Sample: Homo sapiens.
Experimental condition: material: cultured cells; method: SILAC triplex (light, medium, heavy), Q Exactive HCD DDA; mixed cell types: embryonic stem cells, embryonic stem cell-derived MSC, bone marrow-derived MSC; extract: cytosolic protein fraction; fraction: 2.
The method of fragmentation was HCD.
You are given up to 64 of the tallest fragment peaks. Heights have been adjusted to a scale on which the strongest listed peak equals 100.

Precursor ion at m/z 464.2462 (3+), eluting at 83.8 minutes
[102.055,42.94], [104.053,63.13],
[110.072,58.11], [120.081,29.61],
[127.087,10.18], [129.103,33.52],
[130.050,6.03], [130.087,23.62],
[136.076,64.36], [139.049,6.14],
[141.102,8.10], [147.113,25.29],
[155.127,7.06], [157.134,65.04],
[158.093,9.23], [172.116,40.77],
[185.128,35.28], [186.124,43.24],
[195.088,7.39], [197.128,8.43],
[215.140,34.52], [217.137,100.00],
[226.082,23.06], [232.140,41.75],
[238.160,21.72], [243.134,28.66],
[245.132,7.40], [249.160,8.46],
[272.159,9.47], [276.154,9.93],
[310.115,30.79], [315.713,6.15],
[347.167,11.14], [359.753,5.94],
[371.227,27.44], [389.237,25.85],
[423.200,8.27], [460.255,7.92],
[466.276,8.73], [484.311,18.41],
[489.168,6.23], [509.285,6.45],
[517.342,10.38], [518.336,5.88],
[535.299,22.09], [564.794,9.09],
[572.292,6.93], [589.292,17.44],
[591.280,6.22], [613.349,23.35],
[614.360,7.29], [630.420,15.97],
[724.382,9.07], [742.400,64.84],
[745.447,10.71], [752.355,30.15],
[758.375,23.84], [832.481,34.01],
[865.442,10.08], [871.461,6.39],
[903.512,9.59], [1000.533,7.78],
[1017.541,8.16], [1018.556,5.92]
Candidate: MLENASDIKLEK [high]
Modifications: none
Formula: C59H103N15O21S
Calculated mass: 1389.7174 Da
Precursor mass error: -0.4 ppm
Matched intensity: 35%
Cleavages seen: 10 of 11
Source protein: ATP-binding cassette sub-family F member 1 (ABCF1, Q8NE71)
Location: 297-308
Taxon: Homo sapiens
Precursor neutral mass: 1389.717 Da
Order not shown by the fragments: M1-L2
Assigned peaks: 102.055 -> imm(E), 104.053 -> imm(M), 129.103 -> y1-H2O, 130.087 -> y1-NH3, 147.113 -> y1, 217.137 -> a2, 245.132 -> b2, 276.154 -> y2, 315.713 -> y5²⁺, 371.227 -> y3-H2O, 389.237 -> y3, 484.311 -> internal IKLE, 509.285 -> y9²⁺, 517.342 -> y4, 564.794 -> y10-H2O²⁺, 630.420 -> y5, 745.447 -> y6, 832.481 -> y7, 903.512 -> y8, 1000.533 -> y9-NH3